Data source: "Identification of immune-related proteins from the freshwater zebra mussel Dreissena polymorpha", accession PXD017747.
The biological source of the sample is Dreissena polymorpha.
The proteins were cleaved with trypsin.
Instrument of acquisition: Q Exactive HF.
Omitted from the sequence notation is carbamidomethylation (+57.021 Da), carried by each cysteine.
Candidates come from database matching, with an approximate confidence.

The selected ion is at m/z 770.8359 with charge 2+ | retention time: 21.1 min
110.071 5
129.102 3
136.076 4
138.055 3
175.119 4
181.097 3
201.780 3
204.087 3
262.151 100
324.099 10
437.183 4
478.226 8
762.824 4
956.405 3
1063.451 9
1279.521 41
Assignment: YCLMSHRDTDSR, fairly confident, 90%
Mods: only the fixed ones
Theoretical neutral mass: 1539.6558 Da
Mass error: +0.9 ppm
Cleavages seen: 5 of 11
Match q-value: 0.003
Organism: Dreissena polymorpha
Observed mass: 1539.657 Da
Order not fixed by the main ion series: Y1-C2, M4-D8, T9-D10
Assigned peaks: 110.071 [imm(H)], 136.076 [imm(Y)], 175.119 [y(1)], 262.151 [y(2)], 324.099 [b(2)], 437.183 [b(3)], 478.226 [y(4)], 956.405 [y(8)-NH3], 1063.451 [b(8)], 1279.521 [b(10)]